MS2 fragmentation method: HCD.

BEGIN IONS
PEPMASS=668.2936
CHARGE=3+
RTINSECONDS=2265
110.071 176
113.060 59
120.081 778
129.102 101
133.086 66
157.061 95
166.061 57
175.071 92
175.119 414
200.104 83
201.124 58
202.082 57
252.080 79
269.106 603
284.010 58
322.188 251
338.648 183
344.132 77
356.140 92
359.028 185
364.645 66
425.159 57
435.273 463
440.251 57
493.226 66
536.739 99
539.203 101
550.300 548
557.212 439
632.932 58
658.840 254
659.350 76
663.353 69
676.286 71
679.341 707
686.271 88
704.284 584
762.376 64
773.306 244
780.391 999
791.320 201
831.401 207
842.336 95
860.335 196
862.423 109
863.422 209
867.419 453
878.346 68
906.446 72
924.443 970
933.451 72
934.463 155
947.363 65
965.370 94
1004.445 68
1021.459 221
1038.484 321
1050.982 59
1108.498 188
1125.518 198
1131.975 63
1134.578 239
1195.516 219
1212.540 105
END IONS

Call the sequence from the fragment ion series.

For precursor m/z 668.2936 and charge 3+: neutral mass 2001.859 Da.

y series, C-terminal residue first, counted from water plus a proton (19.018):
y1 175.119: +156.101 = R
y2 322.188: +147.069 = F
y3 435.273: +113.085 = L/I
y4 550.300: +115.027 = D
y5 679.341: +129.041 = E
y6 780.391: +101.050 = T
y7 867.419: +87.028 = S
y8 924.443: +57.024 = G
y9 1038.484: +114.041 = N
y10 1125.518: +87.034 = S
y11 1212.540: +87.022 = S
The gap from the last y ion to the whole peptide (MH+) is 790.33, which corresponds to residues left unassigned

The b ladder begins at 1.007 (a proton) and is read from the N-terminus:
b2 269.106: +268.099 = a gap (could be H + M, in either order)
b3 356.140: +87.034 = S
b5 557.212: +201.072 = a gap (could be N + S, in either order)
b6 704.284: +147.072 = F
b7 791.320: +87.036 = S
b8 878.346: +87.026 = S
b9 965.370: +87.024 = S

Together the steps give <268.099>S<201.072>FSSSNGSTEDLFR, with each open stretch written as its mass. Read L as L or I.

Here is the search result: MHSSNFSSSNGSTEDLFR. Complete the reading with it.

MH weighs 268.099, for the gap of 268.099.
SN weighs 201.075, for the gap of 201.072.
Calculated mass 2001.849 Da; observed 2001.859 Da.

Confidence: 0.98
Annotated peaks: {"110.071": "imm(H)", "120.081": "imm(F)", "157.061": "internal SS-H2O", "175.071": "internal SS", "175.119": "y1+", "202.082": "internal SN", "269.106": "b2+", "322.188": "y2+", "344.132": "b6-NH3++", "356.140": "b3+", "425.159": "b4-H2O+", "435.273": "y3+", "539.203": "b5-H2O+", "550.300": "y4+", "557.212": "b5+", "676.286": "a6+", "679.341": "y5+", "686.271": "b6-H2O+", "704.284": "b6+", "762.376": "y6-H2O+", "773.306": "b7-H2O+", "780.391": "y6+", "791.320": "b7+", "860.335": "b8-H2O+", "867.419": "y7+", "878.346": "b8+", "924.443": "y8+", "947.363": "b9-H2O+", "965.370": "b9+", "1021.459": "y9-NH3+", "1038.484": "y9+", "1108.498": "y10-NH3+", "1125.518": "y10+", "1195.516": "y11-NH3+", "1212.540": "y11+"}